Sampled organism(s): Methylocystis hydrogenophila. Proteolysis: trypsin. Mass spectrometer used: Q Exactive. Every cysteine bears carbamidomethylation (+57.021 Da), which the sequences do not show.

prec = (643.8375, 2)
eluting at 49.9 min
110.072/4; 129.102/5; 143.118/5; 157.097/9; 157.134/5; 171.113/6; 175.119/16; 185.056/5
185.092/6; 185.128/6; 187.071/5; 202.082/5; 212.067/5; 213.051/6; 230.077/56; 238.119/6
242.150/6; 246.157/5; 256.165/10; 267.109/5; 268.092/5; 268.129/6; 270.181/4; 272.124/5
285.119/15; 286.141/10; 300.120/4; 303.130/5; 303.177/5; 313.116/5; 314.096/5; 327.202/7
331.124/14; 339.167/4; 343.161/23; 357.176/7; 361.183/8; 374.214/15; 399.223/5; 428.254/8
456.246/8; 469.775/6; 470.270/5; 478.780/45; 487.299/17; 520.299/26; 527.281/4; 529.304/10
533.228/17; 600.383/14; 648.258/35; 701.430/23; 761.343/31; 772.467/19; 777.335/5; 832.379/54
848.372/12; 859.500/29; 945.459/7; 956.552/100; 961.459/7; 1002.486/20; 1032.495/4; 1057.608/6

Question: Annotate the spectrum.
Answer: {"157.097": "int PS-CO", "157.134": "int LA-CO", "175.119": "y1", "185.092": "int PS", "185.128": "int LA", "202.082": "a2", "212.067": "b2-H2O", "213.051": "b2-NH3", "230.077": "b2", "303.130": "a3", "303.177": "y2", "313.116": "b3-H2O", "314.096": "b3-NH3", "331.124": "b3", "357.176": "int TPSA", "374.214": "y3", "469.775": "y9-H2O²⁺", "470.270": "y4-NH3", "478.780": "y9²⁺", "487.299": "y4", "520.299": "y10-H2O²⁺", "529.304": "y10²⁺", "600.383": "y5", "701.430": "y6", "772.467": "y7", "859.500": "y8", "956.552": "y9", "1057.608": "y10"}

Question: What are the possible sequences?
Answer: DNTPSATLLAQR (confidence 0.99)
Likely co-fragmented peptide: ADVGIALDGDADR, charge 2, m/z 644.31; its peaks: b2 187.071, b3 286.141, b4 343.161, y3 361.183, b5 456.246, b6 527.281, y5 533.228, y6 648.258, y7 761.343, y8 832.379, y9 945.459, y10 1002.486